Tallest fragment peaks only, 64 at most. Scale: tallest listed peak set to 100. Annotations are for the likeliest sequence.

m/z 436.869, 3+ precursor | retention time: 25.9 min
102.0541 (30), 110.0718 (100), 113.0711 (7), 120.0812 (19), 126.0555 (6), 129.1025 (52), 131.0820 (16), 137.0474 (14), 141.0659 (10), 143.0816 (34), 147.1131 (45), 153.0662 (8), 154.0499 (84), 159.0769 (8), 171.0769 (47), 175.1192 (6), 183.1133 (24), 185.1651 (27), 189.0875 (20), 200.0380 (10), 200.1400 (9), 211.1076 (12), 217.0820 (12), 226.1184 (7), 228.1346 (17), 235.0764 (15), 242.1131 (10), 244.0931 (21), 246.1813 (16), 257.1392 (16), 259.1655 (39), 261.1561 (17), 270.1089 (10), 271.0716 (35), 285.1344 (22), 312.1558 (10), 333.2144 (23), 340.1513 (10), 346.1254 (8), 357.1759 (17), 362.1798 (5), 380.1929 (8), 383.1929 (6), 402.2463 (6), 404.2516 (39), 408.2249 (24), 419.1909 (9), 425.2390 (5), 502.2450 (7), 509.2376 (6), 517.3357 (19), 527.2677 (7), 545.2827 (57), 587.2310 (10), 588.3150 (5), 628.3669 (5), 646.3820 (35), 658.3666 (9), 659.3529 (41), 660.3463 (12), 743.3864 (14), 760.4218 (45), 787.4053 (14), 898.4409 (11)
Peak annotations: 147.1131 y1+ +K, 261.1561 y2+ +N, 131.0820 y2++, 408.2249 y3+ +F, 545.2827 y4+ +H, 658.3666 y5+ +I, 787.4053 y6+ +E, 502.2450 y8++ +SE, 235.0764 b2+ +SM[Oxidation], 129.1025 y1-H2O+, 898.4409 y7-H2O+, 171.0769 b2-CH4SO+, 242.1131 b3-CH4SO+, 587.2310 b6-CH4SO+, 346.1254 int. SEE, 362.1798 int. EIH-H2O, 380.1929 int. EIH, 509.2376 int. EEIH, 102.0541 E immonium, 110.0718 H immonium, 120.0812 F immonium
Ranking: {"SM[Oxidation]ASEEIHFNK": "99%"}
Monoisotopic mass: 1307.5816 Da; Matched intensity: 40%; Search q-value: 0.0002; Protein: (Fe-S)-binding protein (TPE_1245, S5ZU81); Precursor neutral mass: 1307.585 Da
Probably mixed in: LNEIASVK [z=2] - 228.1346 b2+, 246.1813 y2+, 333.2144 y3+, 357.1759 b3+, 404.2516 y4+, 517.3357 y5+, 646.3820 y6+, 760.4218 y7+

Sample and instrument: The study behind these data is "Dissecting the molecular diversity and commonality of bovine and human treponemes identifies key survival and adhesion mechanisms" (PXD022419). Sample conditions: organism: Treponema pedis; material: cell pellet. Protease: trypsin. The mass spectrometer was Q Exactive.